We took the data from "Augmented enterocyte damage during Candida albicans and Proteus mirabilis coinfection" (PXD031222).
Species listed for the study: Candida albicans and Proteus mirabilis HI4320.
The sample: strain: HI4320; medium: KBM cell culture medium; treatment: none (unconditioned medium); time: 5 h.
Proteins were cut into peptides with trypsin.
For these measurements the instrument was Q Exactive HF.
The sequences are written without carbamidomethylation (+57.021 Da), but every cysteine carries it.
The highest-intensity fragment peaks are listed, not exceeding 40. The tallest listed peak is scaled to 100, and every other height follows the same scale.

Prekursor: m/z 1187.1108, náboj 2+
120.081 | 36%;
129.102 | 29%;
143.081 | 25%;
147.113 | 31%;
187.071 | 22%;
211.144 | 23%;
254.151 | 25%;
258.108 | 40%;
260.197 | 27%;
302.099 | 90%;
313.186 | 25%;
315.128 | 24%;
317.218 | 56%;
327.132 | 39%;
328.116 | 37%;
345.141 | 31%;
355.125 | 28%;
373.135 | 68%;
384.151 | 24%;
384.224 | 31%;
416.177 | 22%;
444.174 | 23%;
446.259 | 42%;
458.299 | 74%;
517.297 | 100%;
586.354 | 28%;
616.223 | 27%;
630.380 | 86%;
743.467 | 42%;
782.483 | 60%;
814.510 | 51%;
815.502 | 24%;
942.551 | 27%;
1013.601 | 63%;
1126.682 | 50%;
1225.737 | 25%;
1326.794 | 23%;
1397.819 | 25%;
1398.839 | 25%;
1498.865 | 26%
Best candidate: AN(+0.98)DAAGDGTTTATVLAQAIIAEGLK, probability 95%
Mods: deamidation on N2
Mass error: -0.0 ppm
Share of listed intensity explained: 75%
Cleavages seen: 20 of 24
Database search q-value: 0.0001
Protein: Chaperonin GroEL (groEL, B4EXE2)
Species: Proteus mirabilis
Observed mass: 2372.207 Da
Residues the ladder does not order: A1-N2, G6-D7, G8-T10
Peak assignments: 517.297 y5, 302.099 b3, 630.380 y6, 373.135 b4, 1013.601 y10, 317.218 y3, 814.510 y8, 1126.682 y11, 446.259 y4, 743.467 y7, 258.108 int(DAA), 147.113 y1, 384.224 int(LAQA), 345.141 a4, 129.102 y1-H2O, 355.125 b4-H2O, 260.197 y2, 942.551 y9, 616.223 b7, 1498.865 y15, 1225.737 y12, 143.081 int(AA), 313.186 int(LAQ), 1397.819 y14, 315.128 int(DAAG), 1326.794 y13, 444.174 b5, 416.177 a5, 187.071 b2